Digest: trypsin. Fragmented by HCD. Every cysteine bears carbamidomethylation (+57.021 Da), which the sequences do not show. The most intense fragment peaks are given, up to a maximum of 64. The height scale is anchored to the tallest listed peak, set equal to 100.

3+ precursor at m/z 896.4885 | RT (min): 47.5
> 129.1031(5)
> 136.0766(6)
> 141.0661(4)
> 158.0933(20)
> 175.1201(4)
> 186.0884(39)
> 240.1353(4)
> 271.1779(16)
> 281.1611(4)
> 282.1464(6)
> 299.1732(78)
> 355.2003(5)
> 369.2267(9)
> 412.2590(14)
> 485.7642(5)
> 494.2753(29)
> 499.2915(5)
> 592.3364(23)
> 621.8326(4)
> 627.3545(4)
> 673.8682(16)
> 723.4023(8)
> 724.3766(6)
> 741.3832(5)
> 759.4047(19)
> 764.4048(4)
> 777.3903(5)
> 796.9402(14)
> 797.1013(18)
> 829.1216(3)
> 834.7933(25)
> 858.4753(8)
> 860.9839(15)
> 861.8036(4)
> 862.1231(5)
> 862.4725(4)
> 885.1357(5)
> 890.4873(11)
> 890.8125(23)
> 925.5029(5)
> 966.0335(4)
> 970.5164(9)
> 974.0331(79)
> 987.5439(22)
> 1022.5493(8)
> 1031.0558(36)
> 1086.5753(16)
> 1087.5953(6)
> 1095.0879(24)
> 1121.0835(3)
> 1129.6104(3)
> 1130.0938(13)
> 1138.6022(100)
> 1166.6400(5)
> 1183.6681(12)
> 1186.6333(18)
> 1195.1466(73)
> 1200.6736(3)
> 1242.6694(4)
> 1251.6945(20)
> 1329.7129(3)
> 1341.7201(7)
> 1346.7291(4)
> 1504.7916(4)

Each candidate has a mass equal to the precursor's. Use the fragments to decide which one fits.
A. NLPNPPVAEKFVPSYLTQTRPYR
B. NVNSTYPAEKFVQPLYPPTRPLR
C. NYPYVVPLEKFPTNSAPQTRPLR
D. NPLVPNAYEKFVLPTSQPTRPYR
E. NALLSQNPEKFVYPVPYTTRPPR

Choose E, NALLSQNPEKFVYPVPYTTRPPR. Matched b and y ions: 1 for A, 2 for B, 3 for C, 1 for D and 28 for E.

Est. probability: 99%
Peak labels: 136.0766: imm. Y, 158.0933: a2, 175.1201: y1, 186.0884: b2, 271.1779: a3, 281.1611: b3-H2O, 282.1464: b3-NH3, 299.1732: b3, 355.2003: internal PEK, 369.2267: y3, 412.2590: b4, 485.7642: y8-NH3^2+, 494.2753: y8^2+, 499.2915: b5, 592.3364: y10^2+, 621.8326: b11^2+, 627.3545: b6, 673.8682: y11^2+, 723.4023: y12^2+, 764.4048: internal PEKFVY, 796.9402: y13^2+, 797.1013: y20^3+, 834.7933: y21^3+, 858.4753: y22^3+, 860.9839: y14^2+, 890.4873: y7, 890.8125: parent-NH3^3+, 925.5029: y15^2+, 970.5164: y8-NH3, 974.0331: y16^2+, 987.5439: y8, 1031.0558: y17^2+, 1086.5753: y18-NH3^2+, 1095.0879: y18^2+, 1130.0938: y19-NH3^2+, 1138.6022: y19^2+, 1166.6400: y10-NH3, 1183.6681: y10, 1186.6333: y20-NH3^2+, 1195.1466: y20^2+, 1242.6694: b11, 1251.6945: y21^2+, 1329.7129: y11-NH3, 1341.7201: b12, 1346.7291: y11, 1504.7916: b13